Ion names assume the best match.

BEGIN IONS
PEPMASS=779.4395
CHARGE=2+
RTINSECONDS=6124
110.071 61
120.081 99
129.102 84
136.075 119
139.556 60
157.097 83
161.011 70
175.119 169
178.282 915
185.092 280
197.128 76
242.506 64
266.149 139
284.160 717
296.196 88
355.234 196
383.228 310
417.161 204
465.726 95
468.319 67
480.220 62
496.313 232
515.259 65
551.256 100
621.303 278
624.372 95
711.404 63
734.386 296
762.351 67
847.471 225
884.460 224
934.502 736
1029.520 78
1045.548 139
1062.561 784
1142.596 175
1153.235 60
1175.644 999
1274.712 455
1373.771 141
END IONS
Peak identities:
m/z 175.119: y1
m/z 621.303: y5
m/z 734.386: y6
m/z 847.471: y7
m/z 934.502: y8
m/z 1062.561: y9
m/z 1175.644: y10
m/z 1274.712: y11
m/z 1373.771: y12
m/z 185.092: b2
m/z 284.160: b3
m/z 383.228: b4
m/z 496.313: b5
m/z 624.372: b6
m/z 711.404: b7
m/z 266.149: b3-H2O
m/z 157.097: a2
m/z 355.234: a4
m/z 468.319: a5
m/z 197.128: int PV
m/z 296.196: int PVV
Proposed peptide: SPVVLQSILSLMDR
Confidence: very strong, 99%
Formula: C68H120N18O21S; Theoretical neutral mass: 1556.8596 Da; Mass error: +3.1 ppm; Backbone bonds with an ion: 9 of 13; From protein: Protein FAM118A (FAM118A, Q9NWS6); Protein's organism: Homo sapiens; Neutral mass: 1556.864 Da; Residues whose order the peaks leave open: S1-P2, S10-D13

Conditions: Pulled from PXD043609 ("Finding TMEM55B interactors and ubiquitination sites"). The sample derives from Homo sapiens. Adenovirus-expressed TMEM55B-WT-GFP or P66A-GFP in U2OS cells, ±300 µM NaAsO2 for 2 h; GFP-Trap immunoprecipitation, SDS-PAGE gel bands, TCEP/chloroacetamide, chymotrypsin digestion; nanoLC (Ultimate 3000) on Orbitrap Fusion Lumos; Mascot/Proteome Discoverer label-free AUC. The sample: strain: U2OS; material: cells; genotype: overexpression of TMEM55B-GFP; extract: GFP immunoprecipitation, gel bands. Instrument used: Orbitrap Fusion Lumos. Fragmentation used: HCD.